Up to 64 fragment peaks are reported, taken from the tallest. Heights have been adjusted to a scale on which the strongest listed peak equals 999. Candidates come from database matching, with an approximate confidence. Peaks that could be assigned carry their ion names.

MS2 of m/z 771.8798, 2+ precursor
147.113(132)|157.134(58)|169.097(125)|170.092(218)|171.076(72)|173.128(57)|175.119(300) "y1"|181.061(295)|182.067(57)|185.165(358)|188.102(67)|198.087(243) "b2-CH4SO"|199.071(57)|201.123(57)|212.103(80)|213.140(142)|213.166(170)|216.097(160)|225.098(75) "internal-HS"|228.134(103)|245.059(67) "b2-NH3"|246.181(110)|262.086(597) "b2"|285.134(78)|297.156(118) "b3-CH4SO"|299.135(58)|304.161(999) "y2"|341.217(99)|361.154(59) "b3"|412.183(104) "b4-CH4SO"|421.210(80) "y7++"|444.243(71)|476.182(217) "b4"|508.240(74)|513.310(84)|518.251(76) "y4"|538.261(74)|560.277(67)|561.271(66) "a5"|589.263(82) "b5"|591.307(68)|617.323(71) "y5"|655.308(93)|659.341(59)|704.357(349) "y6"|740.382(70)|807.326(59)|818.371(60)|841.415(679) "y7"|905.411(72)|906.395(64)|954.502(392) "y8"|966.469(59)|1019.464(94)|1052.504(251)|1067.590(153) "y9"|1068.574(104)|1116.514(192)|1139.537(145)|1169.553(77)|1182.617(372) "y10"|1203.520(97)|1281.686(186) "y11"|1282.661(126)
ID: NM[+15.9949]VDIIHSVVDER
Certainty: 0.99
Chemical formula: C64H107N19O23S; Mass error: -3.7 ppm; Matched intensity: 53%; Bonds covered: 10 of 12; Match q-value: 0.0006; From protein: Propionyl-CoA carboxylase beta chain, mitochondrial (PCCB, P05166); Species: Homo sapiens; Specificity: one end was not made by the enzyme; Stretches of unproven order: N1-M2, V10-D11

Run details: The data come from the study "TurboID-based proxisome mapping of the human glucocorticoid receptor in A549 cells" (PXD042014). Sampled organism(s): Homo sapiens. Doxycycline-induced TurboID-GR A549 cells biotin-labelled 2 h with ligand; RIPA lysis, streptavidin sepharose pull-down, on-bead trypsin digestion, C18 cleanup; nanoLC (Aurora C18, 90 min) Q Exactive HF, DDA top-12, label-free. Experimental condition: strain: A549; material: cells; extract: streptavidin pull-down of biotinylated proteins. Protein cleavage by trypsin. Spectra from Q Exactive HF, fragmentation method HCD.